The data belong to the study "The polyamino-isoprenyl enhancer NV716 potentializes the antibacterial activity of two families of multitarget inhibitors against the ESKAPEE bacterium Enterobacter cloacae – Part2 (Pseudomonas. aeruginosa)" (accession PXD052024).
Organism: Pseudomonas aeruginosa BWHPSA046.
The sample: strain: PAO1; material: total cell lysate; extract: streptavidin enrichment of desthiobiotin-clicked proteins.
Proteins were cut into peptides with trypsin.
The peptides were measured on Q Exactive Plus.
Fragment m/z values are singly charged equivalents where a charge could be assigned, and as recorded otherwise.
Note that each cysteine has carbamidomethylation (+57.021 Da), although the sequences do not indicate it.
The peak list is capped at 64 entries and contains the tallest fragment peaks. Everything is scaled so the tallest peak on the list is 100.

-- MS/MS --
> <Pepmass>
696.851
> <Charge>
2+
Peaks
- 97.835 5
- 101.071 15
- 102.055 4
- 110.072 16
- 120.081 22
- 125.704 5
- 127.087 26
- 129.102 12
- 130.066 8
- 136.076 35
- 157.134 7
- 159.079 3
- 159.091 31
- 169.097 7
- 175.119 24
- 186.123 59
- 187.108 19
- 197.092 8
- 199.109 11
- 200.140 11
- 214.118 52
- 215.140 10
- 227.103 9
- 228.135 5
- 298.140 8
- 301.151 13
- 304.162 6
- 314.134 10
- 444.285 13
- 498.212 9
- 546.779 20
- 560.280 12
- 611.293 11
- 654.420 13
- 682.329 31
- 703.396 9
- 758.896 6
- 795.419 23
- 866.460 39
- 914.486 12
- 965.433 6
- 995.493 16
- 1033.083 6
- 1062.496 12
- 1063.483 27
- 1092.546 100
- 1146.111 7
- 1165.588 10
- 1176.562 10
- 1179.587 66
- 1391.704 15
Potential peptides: {"NVSPEALALCYR": 0.99}
Chemical formula: C60H97N17O19S
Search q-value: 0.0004
Species: Pseudomonas aeruginosa
Order taken from the database: N1-V2, C10-Y11
Assigned peaks:
  102.055 imm E
  136.076 imm Y
  169.097 int. VS-H2O
  175.119 y1+
  186.123 a2+
  187.108 int. VS
  197.092 b2-NH3+
  199.109 int. PE-CO
  214.118 b2+
  227.103 int. PE
  298.140 int. PEA
  301.151 b3+
  314.134 int. SPE
  498.212 y3+
  546.779 y9++
  611.293 y4+
  682.329 y5+
  795.419 y6+
  866.460 y7+
  995.493 y8+
  1092.546 y9+
  1179.587 y10+